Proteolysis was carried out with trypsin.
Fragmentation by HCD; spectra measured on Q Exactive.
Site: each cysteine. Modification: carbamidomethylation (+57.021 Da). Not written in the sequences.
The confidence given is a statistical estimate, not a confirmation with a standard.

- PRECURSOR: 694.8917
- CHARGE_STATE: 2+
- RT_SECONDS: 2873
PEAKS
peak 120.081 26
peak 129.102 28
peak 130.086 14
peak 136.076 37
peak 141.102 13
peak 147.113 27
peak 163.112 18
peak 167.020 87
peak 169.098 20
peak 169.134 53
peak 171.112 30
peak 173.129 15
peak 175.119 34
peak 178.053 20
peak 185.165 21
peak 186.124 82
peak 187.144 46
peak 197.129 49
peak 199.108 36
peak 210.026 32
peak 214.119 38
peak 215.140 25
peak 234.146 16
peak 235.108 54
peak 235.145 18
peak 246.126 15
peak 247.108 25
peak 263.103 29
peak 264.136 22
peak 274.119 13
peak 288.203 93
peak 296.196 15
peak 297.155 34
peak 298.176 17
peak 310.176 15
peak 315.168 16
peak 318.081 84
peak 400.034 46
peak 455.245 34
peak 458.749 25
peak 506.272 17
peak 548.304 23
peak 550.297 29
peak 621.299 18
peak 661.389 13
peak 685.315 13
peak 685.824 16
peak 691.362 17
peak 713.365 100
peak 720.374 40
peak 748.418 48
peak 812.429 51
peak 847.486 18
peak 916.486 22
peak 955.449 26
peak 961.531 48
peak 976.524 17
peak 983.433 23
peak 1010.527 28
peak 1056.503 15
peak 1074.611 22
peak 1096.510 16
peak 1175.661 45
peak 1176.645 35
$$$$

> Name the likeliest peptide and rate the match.
NVTLNVSINSLSK
How sure: firm

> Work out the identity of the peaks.
186.124 is a(2), 961.531 is y(9), 748.418 is y(7), 1175.661 is y(11), 214.119 is b(2), 297.155 is b(3)-H2O, 129.102 is y(1)-H2O, 147.113 is y(1), 548.304 is y(5), 1074.611 is y(10), 847.486 is y(8), 234.146 is y(2), 315.168 is b(3), 130.086 is y(1)-NH3, 661.389 is y(6)

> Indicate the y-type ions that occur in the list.
y1, y2, y5, y6, y7, y8, y9, y10 and y11.

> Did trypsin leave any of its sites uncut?
None were missed.

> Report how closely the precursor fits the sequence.
Calculation gives m/z 694.8908, hence an error of +1.3 ppm.

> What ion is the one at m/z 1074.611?
Peak m/z 1074.611 -> y(10): the last 10 residues (LNVSINSLSK), charge 1+.